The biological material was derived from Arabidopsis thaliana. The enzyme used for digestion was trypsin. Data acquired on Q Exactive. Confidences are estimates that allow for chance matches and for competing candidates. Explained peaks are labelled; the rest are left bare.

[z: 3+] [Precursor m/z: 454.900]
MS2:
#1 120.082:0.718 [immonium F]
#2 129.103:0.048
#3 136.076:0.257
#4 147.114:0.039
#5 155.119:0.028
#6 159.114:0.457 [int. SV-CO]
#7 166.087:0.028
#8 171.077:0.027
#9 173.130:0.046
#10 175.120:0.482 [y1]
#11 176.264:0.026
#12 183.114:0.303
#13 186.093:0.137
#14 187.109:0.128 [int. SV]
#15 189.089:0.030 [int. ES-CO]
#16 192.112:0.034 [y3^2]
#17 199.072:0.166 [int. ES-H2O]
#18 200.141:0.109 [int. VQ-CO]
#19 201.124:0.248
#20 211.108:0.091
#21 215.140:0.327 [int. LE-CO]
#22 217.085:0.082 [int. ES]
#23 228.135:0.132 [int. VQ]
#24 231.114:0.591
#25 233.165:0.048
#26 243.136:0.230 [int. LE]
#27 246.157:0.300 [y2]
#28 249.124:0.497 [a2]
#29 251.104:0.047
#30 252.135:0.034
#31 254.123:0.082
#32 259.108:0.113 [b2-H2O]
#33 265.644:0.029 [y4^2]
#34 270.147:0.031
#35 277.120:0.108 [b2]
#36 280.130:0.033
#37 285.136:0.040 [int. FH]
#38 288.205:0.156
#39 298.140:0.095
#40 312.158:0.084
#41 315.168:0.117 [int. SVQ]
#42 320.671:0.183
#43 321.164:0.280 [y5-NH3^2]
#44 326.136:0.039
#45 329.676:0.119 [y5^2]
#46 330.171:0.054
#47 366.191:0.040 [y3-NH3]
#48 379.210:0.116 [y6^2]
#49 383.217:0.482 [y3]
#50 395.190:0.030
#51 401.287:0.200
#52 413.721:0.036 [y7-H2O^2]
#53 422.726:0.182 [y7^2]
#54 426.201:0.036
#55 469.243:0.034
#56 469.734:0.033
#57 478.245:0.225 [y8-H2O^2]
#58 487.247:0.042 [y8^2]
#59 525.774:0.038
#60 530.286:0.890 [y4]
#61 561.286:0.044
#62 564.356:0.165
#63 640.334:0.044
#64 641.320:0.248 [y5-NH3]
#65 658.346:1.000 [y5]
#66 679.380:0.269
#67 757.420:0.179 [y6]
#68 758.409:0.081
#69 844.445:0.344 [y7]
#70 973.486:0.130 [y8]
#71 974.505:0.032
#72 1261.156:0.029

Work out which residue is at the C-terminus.
Arginine, written R.

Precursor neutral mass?
The calculation (m/z − 1.00728) × 3 returns 1361.678 Da.

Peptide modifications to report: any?
No, none.

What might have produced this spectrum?
EFLESVQFHAR, confident

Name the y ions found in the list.
y1, y2, y3, y4, y5, y6, y7 and y8.

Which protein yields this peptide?
Metal-dependent protein hydrolase (MJC20.7, F4K000), residues 232 to 242 (not unique: other genes encoding it, 5).